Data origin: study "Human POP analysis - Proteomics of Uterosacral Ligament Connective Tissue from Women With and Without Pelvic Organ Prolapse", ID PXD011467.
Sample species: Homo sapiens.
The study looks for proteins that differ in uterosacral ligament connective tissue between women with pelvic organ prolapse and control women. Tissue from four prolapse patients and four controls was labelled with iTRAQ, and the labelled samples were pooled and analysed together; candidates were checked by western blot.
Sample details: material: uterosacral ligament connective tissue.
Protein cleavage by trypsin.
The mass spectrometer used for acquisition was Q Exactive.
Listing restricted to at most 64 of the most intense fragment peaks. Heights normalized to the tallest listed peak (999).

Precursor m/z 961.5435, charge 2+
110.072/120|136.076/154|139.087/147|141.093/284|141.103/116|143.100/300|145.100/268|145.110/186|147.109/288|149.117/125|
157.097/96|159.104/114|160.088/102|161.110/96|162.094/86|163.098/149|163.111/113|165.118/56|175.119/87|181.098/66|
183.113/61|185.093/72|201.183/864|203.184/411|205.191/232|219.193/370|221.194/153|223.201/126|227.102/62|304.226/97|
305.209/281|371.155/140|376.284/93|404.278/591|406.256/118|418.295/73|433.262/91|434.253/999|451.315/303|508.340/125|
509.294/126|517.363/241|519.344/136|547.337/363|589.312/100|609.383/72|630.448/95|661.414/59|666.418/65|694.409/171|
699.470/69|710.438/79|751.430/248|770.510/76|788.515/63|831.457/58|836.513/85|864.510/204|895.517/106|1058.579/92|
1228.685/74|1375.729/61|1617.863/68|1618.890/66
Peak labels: 451.315 (y1); 508.340 (y2); 609.383 (y3); 710.438 (y4); 895.517 (y6); 1058.579 (y7); 1228.685 (y9); 1375.729 (y10); 434.253 (b1); 547.337 (b2); 694.409 (b3); 751.430 (b4); 864.510 (b5); 406.256 (a1); 519.344 (a2); 666.418 (a3); 836.513 (a5); 136.076 (Imm-Y)
Peptide: (+304.21)-EIFGLYGQTTGK(+304.21) - 99%
Mods: an iTRAQ 8-plex tag on the N-terminus and an iTRAQ 8-plex tag on K12; Elemental formula: C74[13C]14H140N20[15N]2O25; Bonds covered: 10 of 11; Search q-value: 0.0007; From protein: Small COPII coat GTPase SAR1A (SAR1A, Q9NR31); Residues: 149-160; Neutral mass: 1921.072 Da; Residues the ladder does not order: G7-Q8